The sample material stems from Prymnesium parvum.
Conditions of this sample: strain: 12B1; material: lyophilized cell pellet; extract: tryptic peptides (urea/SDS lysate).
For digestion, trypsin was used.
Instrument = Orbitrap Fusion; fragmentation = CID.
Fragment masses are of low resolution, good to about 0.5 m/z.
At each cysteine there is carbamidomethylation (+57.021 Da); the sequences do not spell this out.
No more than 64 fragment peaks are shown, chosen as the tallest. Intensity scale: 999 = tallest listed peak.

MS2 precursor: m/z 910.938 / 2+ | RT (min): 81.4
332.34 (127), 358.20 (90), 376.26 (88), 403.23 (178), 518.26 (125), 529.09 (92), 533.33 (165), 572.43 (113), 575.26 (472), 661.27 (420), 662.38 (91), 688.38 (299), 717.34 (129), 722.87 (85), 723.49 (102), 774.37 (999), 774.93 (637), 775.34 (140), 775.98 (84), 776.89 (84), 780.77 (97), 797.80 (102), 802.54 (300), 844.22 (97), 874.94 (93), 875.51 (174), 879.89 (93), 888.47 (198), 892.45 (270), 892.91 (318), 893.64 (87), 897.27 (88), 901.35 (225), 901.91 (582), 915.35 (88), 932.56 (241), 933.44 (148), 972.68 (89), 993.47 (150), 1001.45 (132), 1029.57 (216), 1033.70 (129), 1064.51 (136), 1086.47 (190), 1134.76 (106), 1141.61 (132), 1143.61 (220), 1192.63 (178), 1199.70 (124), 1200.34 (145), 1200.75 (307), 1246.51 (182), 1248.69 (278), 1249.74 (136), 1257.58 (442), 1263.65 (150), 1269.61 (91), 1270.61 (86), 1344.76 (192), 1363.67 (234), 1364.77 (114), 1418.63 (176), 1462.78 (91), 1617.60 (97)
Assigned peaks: y4 at 332.34, b3-H2O at 358.20, b3 at 376.26, y5 at 403.23, y6 at 518.26, y14 2+ at 572.43, y7 at 575.26, y8 at 688.38, b8-H2O at 717.34, y18 2+ at 723.49, b9-H2O at 774.37, y9 at 802.54, b11-H2O at 888.47, p-H2O 2+ at 901.91, y10 at 915.35, b12-H2O at 1001.45, y12 at 1029.57, y13 at 1086.47, y14 at 1143.61, y15 at 1200.75, b14 at 1246.51, y16 at 1257.58, y17 at 1344.76, b16 at 1418.63
Call: LFDTSGGGGGGLNLGDAGAGK
Match confidence: 0.99
Competing matches: none
Modified residues: none | Intensity explained: 49% | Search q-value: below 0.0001 | Measured neutral mass: 1819.861 Da | Residues whose order the peaks leave open: L1-D3, G18-K21